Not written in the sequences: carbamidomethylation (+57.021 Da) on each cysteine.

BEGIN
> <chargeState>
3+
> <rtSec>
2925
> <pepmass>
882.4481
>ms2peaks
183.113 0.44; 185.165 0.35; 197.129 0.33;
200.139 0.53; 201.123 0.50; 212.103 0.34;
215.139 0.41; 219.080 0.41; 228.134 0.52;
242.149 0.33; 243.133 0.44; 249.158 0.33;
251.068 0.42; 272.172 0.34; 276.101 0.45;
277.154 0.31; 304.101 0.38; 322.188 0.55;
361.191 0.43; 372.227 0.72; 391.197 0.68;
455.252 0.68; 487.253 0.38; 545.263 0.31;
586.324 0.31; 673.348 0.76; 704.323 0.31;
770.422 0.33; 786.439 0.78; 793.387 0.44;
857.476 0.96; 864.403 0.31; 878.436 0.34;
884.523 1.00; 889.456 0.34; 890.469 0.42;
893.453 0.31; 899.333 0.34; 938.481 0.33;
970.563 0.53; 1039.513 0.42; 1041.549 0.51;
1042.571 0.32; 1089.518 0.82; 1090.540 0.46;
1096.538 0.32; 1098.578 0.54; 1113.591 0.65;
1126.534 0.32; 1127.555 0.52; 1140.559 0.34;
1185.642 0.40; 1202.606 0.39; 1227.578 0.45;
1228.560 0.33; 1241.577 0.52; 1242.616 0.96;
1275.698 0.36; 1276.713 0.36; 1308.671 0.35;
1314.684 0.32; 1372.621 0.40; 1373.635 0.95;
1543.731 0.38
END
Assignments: none made
Peptide matches: none found
Neutral mass: 2644.322 Da

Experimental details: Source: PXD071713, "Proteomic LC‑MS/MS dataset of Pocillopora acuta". This one is from Pocillopora acuta. Sample details: material: whole larvae (pool of 10); time: planula larva. Cleavage enzyme: trypsin. The measurements used Q Exactive HF as the mass spectrometer and HCD for fragmentation.